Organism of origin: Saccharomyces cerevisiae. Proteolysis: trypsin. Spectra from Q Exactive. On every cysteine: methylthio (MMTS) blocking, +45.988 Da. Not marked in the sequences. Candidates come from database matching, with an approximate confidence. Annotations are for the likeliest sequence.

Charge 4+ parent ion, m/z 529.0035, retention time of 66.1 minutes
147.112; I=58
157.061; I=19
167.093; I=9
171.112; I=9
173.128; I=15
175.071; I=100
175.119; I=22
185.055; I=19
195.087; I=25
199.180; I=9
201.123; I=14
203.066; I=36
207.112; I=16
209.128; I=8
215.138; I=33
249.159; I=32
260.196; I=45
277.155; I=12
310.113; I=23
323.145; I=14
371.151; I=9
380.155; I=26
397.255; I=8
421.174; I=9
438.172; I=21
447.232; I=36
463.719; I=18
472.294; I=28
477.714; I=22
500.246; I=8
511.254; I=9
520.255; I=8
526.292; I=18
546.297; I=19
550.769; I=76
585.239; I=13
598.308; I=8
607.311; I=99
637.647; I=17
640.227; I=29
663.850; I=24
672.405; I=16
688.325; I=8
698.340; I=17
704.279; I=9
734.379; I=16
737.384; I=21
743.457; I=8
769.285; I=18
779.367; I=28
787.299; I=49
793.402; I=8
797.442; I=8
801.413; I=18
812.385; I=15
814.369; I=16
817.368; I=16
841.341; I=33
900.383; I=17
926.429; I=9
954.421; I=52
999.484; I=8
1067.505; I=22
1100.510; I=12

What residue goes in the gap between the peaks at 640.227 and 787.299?
Gap of 147.072 observed, consistent with residue mass 147.068 for phenylalanine (F).

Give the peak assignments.
* 147.112 = y1
* 167.093 = internal GH-CO
* 175.071 = a2
* 185.055 = b2-H2O
* 195.087 = internal GH
* 203.066 = b2
* 215.138 = internal IT
* 260.196 = y2
* 310.113 = internal DGH
* 323.145 = internal GHQ
* 397.255 = y3
* 438.172 = internal DGHQ
* 500.246 = y8²⁺
* 526.292 = y4
* 550.769 = y9²⁺
* 598.308 = y10-H2O²⁺
* 607.311 = y10²⁺
* 637.647 = y16³⁺
* 640.227 = b6
* 663.850 = y11²⁺
* 737.384 = y12²⁺
* 769.285 = b7-H2O
* 787.299 = b7
* 801.413 = y13²⁺
* 900.383 = b8
* 999.484 = y8

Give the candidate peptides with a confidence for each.
DSDGHQFIITSDRDEHIK, very high

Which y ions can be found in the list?
y1, y2, y3, y4, y8, y9, y10, y11, y12, y13 and y16.

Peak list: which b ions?
b2, b6, b7 and b8.

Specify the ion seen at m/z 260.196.
Ion y2 is the peak at m/z 260.196: the last 2 residues (IK), charge 1+.

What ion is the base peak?
Peak m/z 175.071 -> a2: the first 2 residues (DS), charge 1+, minus CO.